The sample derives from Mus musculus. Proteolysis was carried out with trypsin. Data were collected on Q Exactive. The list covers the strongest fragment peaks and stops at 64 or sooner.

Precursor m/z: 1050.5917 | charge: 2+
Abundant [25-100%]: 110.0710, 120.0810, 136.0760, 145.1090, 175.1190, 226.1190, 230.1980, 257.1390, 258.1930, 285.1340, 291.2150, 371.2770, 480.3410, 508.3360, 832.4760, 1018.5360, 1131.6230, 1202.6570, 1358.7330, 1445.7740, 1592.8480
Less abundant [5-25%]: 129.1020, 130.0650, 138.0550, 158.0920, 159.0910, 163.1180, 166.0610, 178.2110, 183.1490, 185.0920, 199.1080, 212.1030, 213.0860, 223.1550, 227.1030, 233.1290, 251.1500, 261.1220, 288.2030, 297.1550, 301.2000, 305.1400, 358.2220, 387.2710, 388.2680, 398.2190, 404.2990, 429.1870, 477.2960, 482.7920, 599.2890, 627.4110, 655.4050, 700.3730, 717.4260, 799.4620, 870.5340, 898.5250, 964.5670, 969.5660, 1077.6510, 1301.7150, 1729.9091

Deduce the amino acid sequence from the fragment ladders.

Neutral mass 2099.169 Da (precursor m/z 1050.5917, 2+).

y series, read from the C-terminus, starting from water plus a proton (19.018):
y1 175.1190: +156.1012 = R
y2 288.2030: +113.0840 = L/I
y3 387.2710: +99.0680 = V
y ion 832.4760: +445.2050 = a gap (residues unknown)
y ion 1018.5360: +186.0600 = a gap that could be W, or A + D, or E + G
y ion 1131.6230: +113.0870 = L/I
y ion 1202.6570: +71.0340 = A
y ion 1301.7150: +99.0580 = V
y ion 1358.7330: +57.0180 = G
y ion 1445.7740: +87.0410 = S
y ion 1592.8480: +147.0740 = F
y ion 1729.9091: +137.0611 = H
Interval from the last y ion to the full peptide (MH+): 370.27 = a gap consistent with L/I + L/I, after taking off the terminal +144.10

b series, N-terminal end first, starting from the mass of a proton (1.007):
b1 258.1930: +257.1857 = L/I with the terminal +144.10
b2 371.2770: +113.0840 = L/I
b3 508.3360: +137.0590 = H
b4 655.4050: +147.0690 = F
b6 799.4620: +144.0570 = a gap that could be G + S
b7 898.5250: +99.0630 = V
b8 969.5660: +71.0410 = A

Result: (itraq4)-LLHFSGVAL[186.0600 Da][445.2050 Da]VLR, incomplete where a mass is shown. Any L could be I.

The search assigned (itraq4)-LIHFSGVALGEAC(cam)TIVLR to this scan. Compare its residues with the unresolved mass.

186.0600 Da is GE, whose residues add up to 186.064.
445.2050 Da is AC(cam)TI, whose residues add up to 445.200.
Its calculated mass is 2099.168 Da, and the precursor gives 2099.169.

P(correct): 0.99
Ion assignments:
m/z 175.1190: y1
m/z 288.2030: y2
m/z 387.2710: y3
m/z 832.4760: y7
m/z 1018.5360: y9
m/z 1131.6230: y10
m/z 1202.6570: y11
m/z 1301.7150: y12
m/z 1358.7330: y13
m/z 1445.7740: y14
m/z 1592.8480: y15
m/z 1729.9091: y16
m/z 258.1930: b1
m/z 371.2770: b2
m/z 508.3360: b3
m/z 655.4050: b4
m/z 799.4620: b6
m/z 898.5250: b7
m/z 969.5660: b8
m/z 158.0920: y1-NH3
m/z 230.1980: a1
m/z 480.3410: a3
m/z 627.4110: a4
m/z 870.5340: a7
m/z 223.1550: int IH-CO
m/z 251.1500: int IH
m/z 257.1390: int HF-CO
m/z 285.1340: int HF
m/z 398.2190: int IHF
m/z 429.1870: int HFSG
m/z 110.0710: immonium H
m/z 120.0810: immonium F
m/z 145.1090: intact tag